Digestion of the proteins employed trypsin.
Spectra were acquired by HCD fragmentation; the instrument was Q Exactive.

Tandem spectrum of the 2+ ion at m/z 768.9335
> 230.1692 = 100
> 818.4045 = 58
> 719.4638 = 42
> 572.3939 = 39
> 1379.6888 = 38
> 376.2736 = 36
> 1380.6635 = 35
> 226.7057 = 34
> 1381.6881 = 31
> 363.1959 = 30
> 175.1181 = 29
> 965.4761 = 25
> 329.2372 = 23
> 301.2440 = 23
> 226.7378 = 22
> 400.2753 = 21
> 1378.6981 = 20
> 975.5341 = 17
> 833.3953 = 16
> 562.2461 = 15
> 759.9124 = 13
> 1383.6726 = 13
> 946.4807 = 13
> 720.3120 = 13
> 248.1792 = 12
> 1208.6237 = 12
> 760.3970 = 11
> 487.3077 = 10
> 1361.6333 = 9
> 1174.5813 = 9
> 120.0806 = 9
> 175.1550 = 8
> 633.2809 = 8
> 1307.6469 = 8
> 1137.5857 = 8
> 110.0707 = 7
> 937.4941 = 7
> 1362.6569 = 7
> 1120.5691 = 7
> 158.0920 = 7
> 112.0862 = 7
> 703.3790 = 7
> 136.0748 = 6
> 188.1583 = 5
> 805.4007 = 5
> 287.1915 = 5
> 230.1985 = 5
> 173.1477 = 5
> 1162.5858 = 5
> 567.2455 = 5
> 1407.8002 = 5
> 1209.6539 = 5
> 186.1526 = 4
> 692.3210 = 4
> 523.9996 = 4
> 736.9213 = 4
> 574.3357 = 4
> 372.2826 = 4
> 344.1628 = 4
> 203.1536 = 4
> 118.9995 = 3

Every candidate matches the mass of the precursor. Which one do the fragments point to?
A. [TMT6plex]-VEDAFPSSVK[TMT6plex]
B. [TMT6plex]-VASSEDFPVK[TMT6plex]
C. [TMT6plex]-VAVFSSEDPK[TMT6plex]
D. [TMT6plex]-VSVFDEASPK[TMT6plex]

Best fit: B
In terms of matched b and y ions, the counts are 4 for A, 12 for B, 5 for C and 3 for D.

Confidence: confident, 99%
Identified fragments: 120.0806 [immonium F] | 230.1692 [whole tag] | 301.2440 [a_1] | 329.2372 [b_1] | 372.2826 [a_2] | 376.2736 [y_1] | 400.2753 [b_2] | 487.3077 [b_3] | 572.3939 [y_3] | 574.3357 [b_4] | 703.3790 [b_5] | 719.4638 [y_4] | 818.4045 [b_6] | 965.4761 [b_7] | 1120.5691 [y_8-NH3] | 1137.5857 [y_8] | 1208.6237 [y_9]
Another precursor seems to contribute: [TMT6plex]-GC[Carbamidomethyl]DASILLDSTR [z=2] - 175.1181 [y_1] | 363.1959 [y_3] | 562.2461 [b_3] | 633.2809 [b_4] | 720.3120 [b_5] | 833.3953 [b_6] | 946.4807 [b_7] | 975.5341 [y_9] | 1174.5813 [b_9] | 1362.6569 [b_11]